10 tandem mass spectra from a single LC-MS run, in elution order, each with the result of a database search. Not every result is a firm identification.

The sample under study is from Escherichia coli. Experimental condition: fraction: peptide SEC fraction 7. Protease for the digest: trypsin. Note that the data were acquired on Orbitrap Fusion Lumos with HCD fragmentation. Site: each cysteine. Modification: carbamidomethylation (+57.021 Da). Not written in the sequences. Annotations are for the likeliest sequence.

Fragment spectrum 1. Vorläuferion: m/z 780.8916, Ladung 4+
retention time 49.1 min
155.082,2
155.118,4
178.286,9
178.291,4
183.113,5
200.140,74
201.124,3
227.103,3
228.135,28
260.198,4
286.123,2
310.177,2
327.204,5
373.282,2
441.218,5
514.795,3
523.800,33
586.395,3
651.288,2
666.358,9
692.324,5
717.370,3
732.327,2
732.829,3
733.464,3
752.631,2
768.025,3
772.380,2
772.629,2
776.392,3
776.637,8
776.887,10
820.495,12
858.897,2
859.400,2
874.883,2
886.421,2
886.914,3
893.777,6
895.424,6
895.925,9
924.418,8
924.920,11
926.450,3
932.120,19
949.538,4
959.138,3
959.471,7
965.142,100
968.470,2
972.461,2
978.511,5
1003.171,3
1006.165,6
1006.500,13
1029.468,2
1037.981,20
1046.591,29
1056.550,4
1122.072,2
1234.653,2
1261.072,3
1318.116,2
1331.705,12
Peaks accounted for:
260.198 → y2 +LK
373.282 → y3 +L
586.395 → y5 +NV
733.464 → y6 +F
820.495 → y7 +S
949.538 → y8 +E
1046.591 → y9 +P
523.800 → y9^2
1234.653 → y11 +GM
1331.705 → y12 +P
666.358 → y12^2
895.424 → b15^2
972.461 → b17^2 +PG
1037.981 → b18^2 +M
692.324 → b18^3
514.795 → y9-H2O^2
886.421 → b15-H2O^2
886.914 → b15-NH3^2
1029.468 → b18-NH3^2
776.392 → p-H2O^4
776.637 → p-NH3^4
286.123 → internal-PGM
327.204 → internal-NIV
776.887 → p-NH3^4 M+1
895.925 → b15^2 M+1
Putative peptide: TKMYKNIVDGNHQMEPGMPESFNVLLK (prob. 0.90)
Modifications: none
Precursor error: +4.2 ppm
Bond coverage: 10 of 26

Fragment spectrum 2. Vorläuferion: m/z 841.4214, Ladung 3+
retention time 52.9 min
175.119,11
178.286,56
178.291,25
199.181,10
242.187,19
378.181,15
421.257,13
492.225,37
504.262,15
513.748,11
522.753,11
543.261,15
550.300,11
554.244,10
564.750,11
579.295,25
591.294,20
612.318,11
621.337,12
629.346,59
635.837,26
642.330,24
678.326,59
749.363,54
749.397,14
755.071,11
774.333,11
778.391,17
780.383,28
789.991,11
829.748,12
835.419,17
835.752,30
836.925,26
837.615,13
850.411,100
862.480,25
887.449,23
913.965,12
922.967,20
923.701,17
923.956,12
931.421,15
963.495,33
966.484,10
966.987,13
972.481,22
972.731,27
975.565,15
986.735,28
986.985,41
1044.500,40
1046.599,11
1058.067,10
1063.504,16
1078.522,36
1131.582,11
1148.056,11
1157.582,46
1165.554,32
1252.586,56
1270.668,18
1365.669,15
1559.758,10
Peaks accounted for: no assignments
Putative peptide: unknown

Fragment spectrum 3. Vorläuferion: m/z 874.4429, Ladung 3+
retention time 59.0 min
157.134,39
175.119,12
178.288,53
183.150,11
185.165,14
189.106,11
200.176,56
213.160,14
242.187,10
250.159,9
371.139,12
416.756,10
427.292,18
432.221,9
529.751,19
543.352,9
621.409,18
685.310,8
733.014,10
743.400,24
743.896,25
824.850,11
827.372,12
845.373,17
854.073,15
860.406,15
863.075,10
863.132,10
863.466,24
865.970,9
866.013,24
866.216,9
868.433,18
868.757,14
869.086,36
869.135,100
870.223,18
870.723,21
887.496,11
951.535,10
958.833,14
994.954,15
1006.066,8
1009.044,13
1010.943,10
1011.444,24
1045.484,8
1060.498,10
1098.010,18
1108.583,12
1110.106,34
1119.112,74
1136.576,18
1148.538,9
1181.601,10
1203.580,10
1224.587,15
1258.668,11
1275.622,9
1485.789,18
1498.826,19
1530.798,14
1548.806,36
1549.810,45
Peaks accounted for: no assignments
Putative peptide: no reliable match

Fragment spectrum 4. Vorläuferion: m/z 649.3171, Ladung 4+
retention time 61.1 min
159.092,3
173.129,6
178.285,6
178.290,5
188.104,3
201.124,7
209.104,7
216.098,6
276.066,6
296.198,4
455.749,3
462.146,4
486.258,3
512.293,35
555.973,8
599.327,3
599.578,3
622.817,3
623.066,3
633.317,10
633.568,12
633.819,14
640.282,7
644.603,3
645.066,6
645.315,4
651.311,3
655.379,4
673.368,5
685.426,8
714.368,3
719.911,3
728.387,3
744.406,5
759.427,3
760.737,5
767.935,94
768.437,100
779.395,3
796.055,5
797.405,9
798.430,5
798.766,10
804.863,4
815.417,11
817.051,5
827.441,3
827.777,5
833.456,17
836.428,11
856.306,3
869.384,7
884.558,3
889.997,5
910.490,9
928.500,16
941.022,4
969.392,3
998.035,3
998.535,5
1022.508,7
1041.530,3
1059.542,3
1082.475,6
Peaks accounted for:
673.368 → y5
744.406 → y6 +A
796.055 → y20^3
209.104 → b2 +HA
804.863 → b14^2
869.384 → b15^2 +E
633.317 → p-CH4SO^4
645.066 → p-NH3^4
633.568 → p-CH4SO^4 M+1
633.819 → p-CH4SO^4 M+2
645.315 → p-NH3^4 M+1
Putative peptide: HAIVAITEHM(+15.99)CDVDELAHFIEK (prob. 0.60) or something unlisted (prob. 0.40)

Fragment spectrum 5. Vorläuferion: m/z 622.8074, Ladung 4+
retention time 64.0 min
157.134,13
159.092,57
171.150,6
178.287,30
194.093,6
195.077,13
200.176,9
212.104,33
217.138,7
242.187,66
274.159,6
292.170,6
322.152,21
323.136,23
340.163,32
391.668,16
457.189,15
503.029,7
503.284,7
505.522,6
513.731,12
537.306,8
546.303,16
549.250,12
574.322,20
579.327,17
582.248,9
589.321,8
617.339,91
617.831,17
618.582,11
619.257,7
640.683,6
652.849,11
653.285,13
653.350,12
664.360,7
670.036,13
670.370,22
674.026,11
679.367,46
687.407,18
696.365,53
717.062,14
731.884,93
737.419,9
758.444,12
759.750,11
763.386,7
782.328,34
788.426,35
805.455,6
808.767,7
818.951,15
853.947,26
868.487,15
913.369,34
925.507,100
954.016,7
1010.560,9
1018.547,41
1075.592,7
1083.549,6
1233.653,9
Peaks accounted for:
1233.653 → y10
652.849 → y11^2 +A
696.365 → y12^2 +S
731.884 → y13^2 +A
788.426 → y14^2 +I
853.947 → y15^2 +M
582.248 → b6
653.285 → b7 +A
782.328 → b8 +E
391.668 → b8^2
913.369 → b9 +M
457.189 → b9^2
513.731 → b10^2 +I
549.250 → b11^2 +A
653.350 → y11^2 M+1
Putative peptide: MHGGAQAEMIASAPEEIRDLFSK (prob. 0.90)
Modifications: none
Precursor error: +4.8 ppm
Bond coverage: 8 of 22

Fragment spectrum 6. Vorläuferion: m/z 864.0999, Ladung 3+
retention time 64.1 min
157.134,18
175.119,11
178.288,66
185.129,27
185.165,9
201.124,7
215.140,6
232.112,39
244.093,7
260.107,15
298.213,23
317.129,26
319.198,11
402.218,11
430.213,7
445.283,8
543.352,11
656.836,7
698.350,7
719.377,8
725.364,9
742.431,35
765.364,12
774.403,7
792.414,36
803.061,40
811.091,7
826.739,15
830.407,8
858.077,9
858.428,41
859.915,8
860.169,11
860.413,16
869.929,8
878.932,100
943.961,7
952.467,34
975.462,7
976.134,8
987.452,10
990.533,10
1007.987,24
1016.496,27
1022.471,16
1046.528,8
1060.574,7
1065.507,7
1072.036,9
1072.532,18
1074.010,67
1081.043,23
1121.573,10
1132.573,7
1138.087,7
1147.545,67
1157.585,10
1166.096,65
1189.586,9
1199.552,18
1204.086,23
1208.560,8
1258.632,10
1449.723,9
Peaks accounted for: no assignments
Putative peptide: no confident match

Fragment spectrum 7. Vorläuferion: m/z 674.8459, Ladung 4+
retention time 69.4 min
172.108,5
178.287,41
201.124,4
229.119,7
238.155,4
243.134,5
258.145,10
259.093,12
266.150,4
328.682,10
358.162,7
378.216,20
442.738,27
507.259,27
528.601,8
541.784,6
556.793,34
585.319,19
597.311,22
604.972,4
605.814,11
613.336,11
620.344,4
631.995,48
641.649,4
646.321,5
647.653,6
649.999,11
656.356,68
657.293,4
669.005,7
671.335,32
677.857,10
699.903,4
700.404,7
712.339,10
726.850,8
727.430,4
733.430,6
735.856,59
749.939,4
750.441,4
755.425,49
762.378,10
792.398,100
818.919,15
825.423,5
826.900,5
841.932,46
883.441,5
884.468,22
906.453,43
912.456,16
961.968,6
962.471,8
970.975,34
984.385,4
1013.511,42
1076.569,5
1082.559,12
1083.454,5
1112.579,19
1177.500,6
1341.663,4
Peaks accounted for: no assignments
Putative peptide: not identified
A peptide near this m/z would explain some peaks: RISPMAVEEVIEMQGLSLDPTSHR/4 at m/z 674.60, with b5 585.319, y5 597.311, b6 656.356, y6 712.339, b7 755.425, y7 825.423, b8 884.468, y8 912.456, b9 1013.511, y10 1082.559, b10 1112.579, y12 1341.663

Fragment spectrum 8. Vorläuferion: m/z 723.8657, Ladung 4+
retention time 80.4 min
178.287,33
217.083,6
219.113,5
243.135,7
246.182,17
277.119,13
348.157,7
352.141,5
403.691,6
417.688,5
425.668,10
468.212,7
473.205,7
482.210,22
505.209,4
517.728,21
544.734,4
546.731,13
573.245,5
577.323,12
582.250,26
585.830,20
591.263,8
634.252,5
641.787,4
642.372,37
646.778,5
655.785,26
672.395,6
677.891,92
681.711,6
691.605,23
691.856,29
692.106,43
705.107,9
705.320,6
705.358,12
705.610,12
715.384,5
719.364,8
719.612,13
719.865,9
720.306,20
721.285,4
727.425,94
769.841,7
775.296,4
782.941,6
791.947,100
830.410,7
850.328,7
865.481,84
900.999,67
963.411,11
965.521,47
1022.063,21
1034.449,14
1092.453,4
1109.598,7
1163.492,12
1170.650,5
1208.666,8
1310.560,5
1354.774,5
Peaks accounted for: no assignments
Putative peptide: unidentified

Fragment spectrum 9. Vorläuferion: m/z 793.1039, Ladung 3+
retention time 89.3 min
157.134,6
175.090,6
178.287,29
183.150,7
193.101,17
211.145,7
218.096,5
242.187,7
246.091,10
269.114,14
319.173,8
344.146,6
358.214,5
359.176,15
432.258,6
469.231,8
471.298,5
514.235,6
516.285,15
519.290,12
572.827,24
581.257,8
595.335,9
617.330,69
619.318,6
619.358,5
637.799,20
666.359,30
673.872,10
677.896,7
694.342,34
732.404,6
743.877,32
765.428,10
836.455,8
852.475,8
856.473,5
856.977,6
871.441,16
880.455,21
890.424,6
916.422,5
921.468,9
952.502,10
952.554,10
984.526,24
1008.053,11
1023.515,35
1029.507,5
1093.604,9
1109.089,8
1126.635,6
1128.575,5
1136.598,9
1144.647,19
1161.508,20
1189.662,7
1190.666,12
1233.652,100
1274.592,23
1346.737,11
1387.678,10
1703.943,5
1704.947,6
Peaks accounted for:
765.428 → y6
1704.947 → y15
856.473 → b17^2
1144.647 → y21-H2O^2
157.134 → a2
856.977 → b17^2 M+1
Putative peptide: ALMSGNVKNAQIASVKVQYLDK (prob. 0.45) or EQSGAISRTYLFRPLPQIGSR via the M+1 peak (prob. 0.05) or something unlisted (prob. 0.50)
Different peptides fit this precursor.

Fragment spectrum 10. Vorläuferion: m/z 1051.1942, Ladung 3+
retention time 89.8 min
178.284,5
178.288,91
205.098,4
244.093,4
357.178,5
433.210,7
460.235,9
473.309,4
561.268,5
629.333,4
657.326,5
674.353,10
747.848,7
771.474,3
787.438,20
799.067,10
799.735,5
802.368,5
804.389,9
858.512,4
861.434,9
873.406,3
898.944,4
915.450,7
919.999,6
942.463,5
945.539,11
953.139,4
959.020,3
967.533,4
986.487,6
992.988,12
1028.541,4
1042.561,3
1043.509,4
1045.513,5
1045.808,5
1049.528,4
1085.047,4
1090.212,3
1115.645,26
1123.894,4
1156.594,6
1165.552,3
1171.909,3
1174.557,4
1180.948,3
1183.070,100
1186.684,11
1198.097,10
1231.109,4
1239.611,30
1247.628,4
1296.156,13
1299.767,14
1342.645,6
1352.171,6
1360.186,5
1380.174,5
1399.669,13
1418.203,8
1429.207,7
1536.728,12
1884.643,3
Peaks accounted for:
460.235 → y4
1028.541 → y9
1342.645 → y12 +PGC
1399.669 → y13 +G
1536.728 → y14 +H
898.944 → y16^2 +FI
1183.070 → y21^2
1239.611 → y22^2 +L
1296.156 → y23^2 +L
1360.186 → y24^2 +Q
205.098 → b2 +FG
433.210 → b4 +LD
561.268 → b5 +Q
674.353 → b6 +L
787.438 → b7 +L
1174.557 → y21-NH3^2
1231.109 → y22-NH3^2
657.326 → b6-NH3
1045.513 → p-NH3^3
244.093 → internal-DQ
357.178 → internal-LDQ
Putative peptide: FGLDQLLPENVEFIHGPGCPVCVLPMGR (prob. 0.90)
Modifications: only the fixed ones
Precursor error: +4.9 ppm
Bond coverage: 11 of 27